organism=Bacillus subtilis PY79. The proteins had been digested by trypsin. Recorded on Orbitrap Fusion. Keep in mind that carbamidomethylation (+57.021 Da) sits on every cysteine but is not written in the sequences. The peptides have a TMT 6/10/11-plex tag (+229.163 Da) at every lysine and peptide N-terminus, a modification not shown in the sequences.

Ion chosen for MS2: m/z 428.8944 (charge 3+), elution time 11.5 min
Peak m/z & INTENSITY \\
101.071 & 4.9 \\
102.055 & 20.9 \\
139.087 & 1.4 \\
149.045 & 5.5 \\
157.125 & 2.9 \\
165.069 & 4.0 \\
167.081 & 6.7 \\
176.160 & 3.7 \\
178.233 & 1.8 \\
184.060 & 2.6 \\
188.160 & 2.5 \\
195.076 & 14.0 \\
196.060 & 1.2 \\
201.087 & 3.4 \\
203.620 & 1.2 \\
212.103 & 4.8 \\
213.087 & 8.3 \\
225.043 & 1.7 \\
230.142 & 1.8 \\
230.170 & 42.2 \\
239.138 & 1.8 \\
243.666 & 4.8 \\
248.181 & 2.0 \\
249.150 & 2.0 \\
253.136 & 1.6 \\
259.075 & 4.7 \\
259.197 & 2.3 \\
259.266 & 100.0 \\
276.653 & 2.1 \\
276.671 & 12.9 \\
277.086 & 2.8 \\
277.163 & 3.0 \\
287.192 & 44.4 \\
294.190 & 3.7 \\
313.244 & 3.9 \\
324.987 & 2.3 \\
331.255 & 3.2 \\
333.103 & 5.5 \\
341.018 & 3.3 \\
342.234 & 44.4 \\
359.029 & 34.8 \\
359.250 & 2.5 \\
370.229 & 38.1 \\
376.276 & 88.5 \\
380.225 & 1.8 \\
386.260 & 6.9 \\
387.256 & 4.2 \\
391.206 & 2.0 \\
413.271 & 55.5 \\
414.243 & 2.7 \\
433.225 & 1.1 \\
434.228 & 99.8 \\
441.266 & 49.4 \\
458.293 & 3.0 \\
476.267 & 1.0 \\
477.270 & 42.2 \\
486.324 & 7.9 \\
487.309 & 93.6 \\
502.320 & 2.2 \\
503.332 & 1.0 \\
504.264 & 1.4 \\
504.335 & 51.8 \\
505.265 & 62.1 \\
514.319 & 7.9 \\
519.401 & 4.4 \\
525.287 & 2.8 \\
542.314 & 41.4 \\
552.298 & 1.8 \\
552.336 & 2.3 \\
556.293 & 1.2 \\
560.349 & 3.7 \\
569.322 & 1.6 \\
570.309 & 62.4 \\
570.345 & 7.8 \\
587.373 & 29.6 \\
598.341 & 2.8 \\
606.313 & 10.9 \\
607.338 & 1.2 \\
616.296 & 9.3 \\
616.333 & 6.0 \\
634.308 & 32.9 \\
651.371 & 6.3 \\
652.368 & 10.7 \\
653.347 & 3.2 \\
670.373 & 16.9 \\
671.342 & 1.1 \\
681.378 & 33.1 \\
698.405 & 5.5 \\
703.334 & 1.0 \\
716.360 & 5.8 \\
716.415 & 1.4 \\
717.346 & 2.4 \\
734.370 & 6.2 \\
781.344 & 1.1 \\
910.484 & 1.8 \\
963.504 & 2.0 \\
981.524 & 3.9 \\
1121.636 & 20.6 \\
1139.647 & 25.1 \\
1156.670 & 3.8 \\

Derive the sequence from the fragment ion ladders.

The precursor at m/z 428.8944 with charge 3+ has a neutral mass of 1283.661 Da.

With water plus a proton (19.018) as the starting point, the y ladder from the C-terminus reads:
y1 376.276: +357.258 = K(+229.16)
y2 504.335: +128.059 = Q
y3 651.371: +147.036 = M(+15.99)
From the final y ion to the whole peptide (MH+): 633.30 = unidentified residues

b series, N-terminal residue first, counted from a proton (1.007):
b1 287.192: +286.185 = G with the terminal +229.16
b2 434.228: +147.036 = M(+15.99)
b3 505.265: +71.037 = A
b4 634.308: +129.043 = E
b5 781.344: +147.036 = M(+15.99)
Mass difference, last b ion to MH+ minus H2O: 485.31 = a gap (could be K(+229.16) + Q, in either order)

Peptide match GM[+15.9949]AEM[+15.9949]QK; calc. mass 1283.662 Da.

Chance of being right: 0.99
Identified fragments: 101.071 -> immonium Q; 102.055 -> immonium E; 230.170 -> cleaved tag; 259.197 -> a(1); 287.192 -> b(1); 359.250 -> y(1)-17; 370.229 -> b(2)-64; 376.276 -> y(1); 434.228 -> b(2); 441.266 -> b(3)-64; 477.270 -> a(3); 486.324 -> y(2)-18; 487.309 -> y(2)-17; 504.335 -> y(2); 505.265 -> b(3); 570.309 -> b(4)-64; 587.373 -> y(3)-64; 606.313 -> a(4); 616.296 -> b(4)-18; 634.308 -> b(4); 651.371 -> y(3); 716.415 -> y(4)-64; 717.346 -> b(5)-64; 781.344 -> b(5)